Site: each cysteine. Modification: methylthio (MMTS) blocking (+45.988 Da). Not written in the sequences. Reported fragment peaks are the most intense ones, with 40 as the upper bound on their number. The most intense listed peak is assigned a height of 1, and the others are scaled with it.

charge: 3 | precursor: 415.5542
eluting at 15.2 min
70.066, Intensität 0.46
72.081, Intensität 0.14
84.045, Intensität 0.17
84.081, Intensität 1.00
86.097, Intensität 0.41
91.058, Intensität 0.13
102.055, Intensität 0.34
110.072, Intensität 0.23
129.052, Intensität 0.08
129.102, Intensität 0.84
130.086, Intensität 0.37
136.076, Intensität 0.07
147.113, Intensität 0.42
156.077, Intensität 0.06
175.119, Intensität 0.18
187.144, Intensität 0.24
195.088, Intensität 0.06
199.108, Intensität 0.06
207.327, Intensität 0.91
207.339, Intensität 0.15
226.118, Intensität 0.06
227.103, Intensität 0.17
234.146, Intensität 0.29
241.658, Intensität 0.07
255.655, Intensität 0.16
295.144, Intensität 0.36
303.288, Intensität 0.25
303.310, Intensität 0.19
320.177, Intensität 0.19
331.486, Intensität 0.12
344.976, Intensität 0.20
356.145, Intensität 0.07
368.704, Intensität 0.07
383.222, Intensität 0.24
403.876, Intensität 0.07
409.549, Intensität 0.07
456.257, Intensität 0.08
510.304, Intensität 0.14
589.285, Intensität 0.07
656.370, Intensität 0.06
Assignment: KRLEEPEESK [90%]
Precursor error: -0.0 ppm | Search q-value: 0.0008 | Observed mass: 1243.641 Da | Order not fixed by the main ion series: K1-E5, P6-E8
Explained peaks:
  147.11 y1
  234.15 y2
  589.29 y5
  295.14 y5^2
  656.37 b5
  129.10 y1-H2O
  130.09 y1-NH3
  510.30 b4-NH3
  255.66 b4-NH3^2
  320.18 b5-NH3^2
  368.70 b6-NH3^2
  409.55 precursor-H2O^3
  356.15 internal-EEP
  70.07 imm(P)
  84.05 imm(E-H2O)
  84.08 imm(K-NH3)
  86.10 imm(L/I)
  102.06 imm(E)

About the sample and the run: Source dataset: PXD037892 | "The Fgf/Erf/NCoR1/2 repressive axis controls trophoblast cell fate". The biological source of the sample is Mus musculus. Experimental condition: strain: TSGFP trophoblast stem cell line; material: trophoblast stem cells; genotype: Tbl1x-3xFlag overexpression; treatment: PD0325901; dose: 3 µM; extract: anti-FLAG co-immunoprecipitation of nuclear extract, on-bead digest; method: Q Exactive HF. Protease for the digest: trypsin. Fragmentation technique: HCD.